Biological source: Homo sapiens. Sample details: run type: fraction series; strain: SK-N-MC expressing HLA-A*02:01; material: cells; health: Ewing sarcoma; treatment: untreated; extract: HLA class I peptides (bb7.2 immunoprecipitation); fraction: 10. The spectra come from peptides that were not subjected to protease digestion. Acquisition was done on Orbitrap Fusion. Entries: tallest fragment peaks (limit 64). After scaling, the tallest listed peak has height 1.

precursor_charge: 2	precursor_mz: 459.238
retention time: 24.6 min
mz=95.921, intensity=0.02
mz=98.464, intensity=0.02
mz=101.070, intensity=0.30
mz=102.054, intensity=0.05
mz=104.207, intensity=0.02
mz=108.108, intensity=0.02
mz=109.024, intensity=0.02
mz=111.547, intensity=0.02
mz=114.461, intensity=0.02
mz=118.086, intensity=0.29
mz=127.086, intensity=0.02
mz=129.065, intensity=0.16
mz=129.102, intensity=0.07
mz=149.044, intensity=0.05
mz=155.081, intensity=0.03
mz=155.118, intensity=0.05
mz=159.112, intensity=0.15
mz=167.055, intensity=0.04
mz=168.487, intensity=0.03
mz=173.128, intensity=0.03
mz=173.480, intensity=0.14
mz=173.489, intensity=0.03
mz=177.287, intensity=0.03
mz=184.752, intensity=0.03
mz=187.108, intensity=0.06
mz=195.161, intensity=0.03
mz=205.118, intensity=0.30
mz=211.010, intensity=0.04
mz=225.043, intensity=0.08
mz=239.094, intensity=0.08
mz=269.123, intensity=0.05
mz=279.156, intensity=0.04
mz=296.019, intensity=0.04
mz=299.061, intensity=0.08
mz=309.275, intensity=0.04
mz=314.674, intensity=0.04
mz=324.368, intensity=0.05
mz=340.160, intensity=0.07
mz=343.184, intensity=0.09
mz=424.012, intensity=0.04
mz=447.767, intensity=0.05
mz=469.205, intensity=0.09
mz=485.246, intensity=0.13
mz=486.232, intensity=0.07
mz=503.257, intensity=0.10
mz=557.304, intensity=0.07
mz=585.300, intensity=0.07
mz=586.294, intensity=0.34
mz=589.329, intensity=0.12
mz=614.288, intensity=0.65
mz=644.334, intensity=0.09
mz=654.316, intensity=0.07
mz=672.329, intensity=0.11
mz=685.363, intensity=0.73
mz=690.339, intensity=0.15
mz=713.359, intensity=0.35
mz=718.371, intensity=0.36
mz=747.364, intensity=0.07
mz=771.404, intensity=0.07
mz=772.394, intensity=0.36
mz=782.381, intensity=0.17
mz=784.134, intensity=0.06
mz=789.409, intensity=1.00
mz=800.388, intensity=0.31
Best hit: GAAEREVSV
Conf.: 0.99
Other possibilities: none
Modifications: none
Chemical formula: C37H64N12O15
Calculated monoisotopic mass: 916.4614 Da
Intensity explained: 69%
Backbone bonds with an ion: 7 of 8
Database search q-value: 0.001
Protein: Acyl-CoA 6-desaturase (FADS2, O95864)
Position in protein: 10-18
Taxon: Homo sapiens
Peak identities:
mz=95.921, intensity=0.02, label=none
mz=98.464, intensity=0.02, label=none
mz=101.070, intensity=0.30, label=a2
mz=102.054, intensity=0.05, label=imm(E)
mz=104.207, intensity=0.02, label=none
mz=108.108, intensity=0.02, label=none
mz=109.024, intensity=0.02, label=none
mz=111.547, intensity=0.02, label=none
mz=114.461, intensity=0.02, label=none
mz=118.086, intensity=0.29, label=y1
mz=127.086, intensity=0.02, label=none
mz=129.065, intensity=0.16, label=b2
mz=129.102, intensity=0.07, label=none
mz=149.044, intensity=0.05, label=none
mz=155.081, intensity=0.03, label=none
mz=155.118, intensity=0.05, label=none
mz=159.112, intensity=0.15, label=none
mz=167.055, intensity=0.04, label=none
mz=168.487, intensity=0.03, label=none
mz=173.128, intensity=0.03, label=none
mz=173.480, intensity=0.14, label=none
mz=173.489, intensity=0.03, label=none
mz=177.287, intensity=0.03, label=none
mz=184.752, intensity=0.03, label=none
mz=187.108, intensity=0.06, label=y2-18
mz=195.161, intensity=0.03, label=none
mz=205.118, intensity=0.30, label=y2
mz=211.010, intensity=0.04, label=none
mz=225.043, intensity=0.08, label=none
mz=239.094, intensity=0.08, label=none
mz=269.123, intensity=0.05, label=none
mz=279.156, intensity=0.04, label=none
mz=296.019, intensity=0.04, label=none
mz=299.061, intensity=0.08, label=none
mz=309.275, intensity=0.04, label=none
mz=314.674, intensity=0.04, label=none
mz=324.368, intensity=0.05, label=none
mz=340.160, intensity=0.07, label=none
mz=343.184, intensity=0.09, label=none
mz=424.012, intensity=0.04, label=none
mz=447.767, intensity=0.05, label=none
mz=469.205, intensity=0.09, label=none
mz=485.246, intensity=0.13, label=b5
mz=486.232, intensity=0.07, label=int AERE
mz=503.257, intensity=0.10, label=none
mz=557.304, intensity=0.07, label=none
mz=585.300, intensity=0.07, label=none
mz=586.294, intensity=0.34, label=a6
mz=589.329, intensity=0.12, label=y5
mz=614.288, intensity=0.65, label=b6
mz=644.334, intensity=0.09, label=none
mz=654.316, intensity=0.07, label=none
mz=672.329, intensity=0.11, label=none
mz=685.363, intensity=0.73, label=a7
mz=690.339, intensity=0.15, label=none
mz=713.359, intensity=0.35, label=b7
mz=718.371, intensity=0.36, label=y6
mz=747.364, intensity=0.07, label=none
mz=771.404, intensity=0.07, label=y7-18
mz=772.394, intensity=0.36, label=a8
mz=782.381, intensity=0.17, label=b8-18
mz=784.134, intensity=0.06, label=none
mz=789.409, intensity=1.00, label=y7
mz=800.388, intensity=0.31, label=b8